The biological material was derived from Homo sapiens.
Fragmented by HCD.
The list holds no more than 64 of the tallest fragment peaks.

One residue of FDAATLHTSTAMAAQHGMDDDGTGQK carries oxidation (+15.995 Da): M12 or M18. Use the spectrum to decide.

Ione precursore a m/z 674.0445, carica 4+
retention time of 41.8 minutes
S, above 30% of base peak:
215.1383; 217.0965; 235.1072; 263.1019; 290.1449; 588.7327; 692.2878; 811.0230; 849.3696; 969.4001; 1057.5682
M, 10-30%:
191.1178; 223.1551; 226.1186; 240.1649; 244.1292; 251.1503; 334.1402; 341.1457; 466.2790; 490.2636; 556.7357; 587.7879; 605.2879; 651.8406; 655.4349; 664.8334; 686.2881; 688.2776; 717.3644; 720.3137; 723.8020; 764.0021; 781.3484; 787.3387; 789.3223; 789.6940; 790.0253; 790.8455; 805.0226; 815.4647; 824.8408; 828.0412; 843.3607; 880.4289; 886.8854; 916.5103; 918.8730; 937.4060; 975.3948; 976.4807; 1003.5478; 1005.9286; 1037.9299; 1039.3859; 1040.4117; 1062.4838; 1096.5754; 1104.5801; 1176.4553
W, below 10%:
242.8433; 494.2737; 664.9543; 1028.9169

On the basis of y11²⁺ at 588.7327, y10 at 1039.3859 and y11 at 1176.4553, the site that fits is M18, not M12. With the modification at M18, the peptide reads FDAATLHTSTAMAAQHGM[+15.9949]DDDGTGQK.

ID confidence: 0.99
Marked peaks:
mz,ion
215.1383,internal-TL
223.1551,internal-LH-CO
226.1186,internal-AAT-H2O
235.1072,a2
244.1292,internal-AAT
251.1503,internal-LH
263.1019,b2
334.1402,b3
490.2636,y5
556.7357,y11-CH4SO²⁺
588.7327,y11²⁺
605.2879,y6
688.2776,y13²⁺
692.2878,y20³⁺
720.3137,y7
723.8020,y14²⁺
787.3387,y23³⁺
789.3223,y15²⁺
811.0230,y24³⁺
824.8408,y16²⁺
849.3696,y25³⁺
918.8730,y18²⁺
937.4060,y19-CH4SO²⁺
969.4001,y19²⁺
975.3948,y10-CH4SO
1005.9286,y20-CH4SO²⁺
1028.9169,y20-H2O²⁺
1037.9299,y20²⁺
1039.3859,y10
1176.4553,y11